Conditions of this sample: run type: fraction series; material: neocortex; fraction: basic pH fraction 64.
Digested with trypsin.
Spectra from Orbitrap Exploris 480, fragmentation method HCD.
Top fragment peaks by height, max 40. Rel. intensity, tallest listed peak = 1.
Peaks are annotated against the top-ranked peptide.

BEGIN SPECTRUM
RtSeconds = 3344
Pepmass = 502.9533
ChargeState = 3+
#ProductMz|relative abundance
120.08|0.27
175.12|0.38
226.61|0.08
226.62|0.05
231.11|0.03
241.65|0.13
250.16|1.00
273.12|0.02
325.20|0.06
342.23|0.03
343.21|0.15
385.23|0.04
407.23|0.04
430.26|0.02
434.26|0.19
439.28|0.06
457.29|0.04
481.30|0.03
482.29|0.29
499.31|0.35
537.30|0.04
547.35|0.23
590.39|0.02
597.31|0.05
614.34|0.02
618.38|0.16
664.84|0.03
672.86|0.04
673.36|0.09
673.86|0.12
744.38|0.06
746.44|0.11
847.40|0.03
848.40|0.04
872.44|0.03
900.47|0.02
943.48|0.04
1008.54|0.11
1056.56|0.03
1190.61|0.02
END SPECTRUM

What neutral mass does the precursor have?
It comes to 1505.838 Da, via (m/z − 1.00728) × 3.

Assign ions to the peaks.
y1 +R = 175.12; y4 +PAR = 499.31; y4^2 = 250.16; y5 +D = 614.34; y9^2 = 537.30; b1 +[TMTpro]-E = 434.26; b2 +L = 547.35; b3 +A = 618.38; b4 +Q = 746.44; b6 +FD = 1008.54; y3-NH3 = 385.23; y4-H2O = 481.30; y4-NH3 = 482.29; y4-NH3^2 = 241.65; y5-NH3 = 597.31; y6-NH3 = 744.38; y7-NH3 = 872.44; y8-NH3 = 943.48; y9-NH3 = 1056.56; a3 = 590.39; int PAR = 325.20; immonium F = 120.08

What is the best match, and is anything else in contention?
[TMTpro]-ELAQFDPARR
Est. probability: 99%

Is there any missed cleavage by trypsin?
1 (after R9).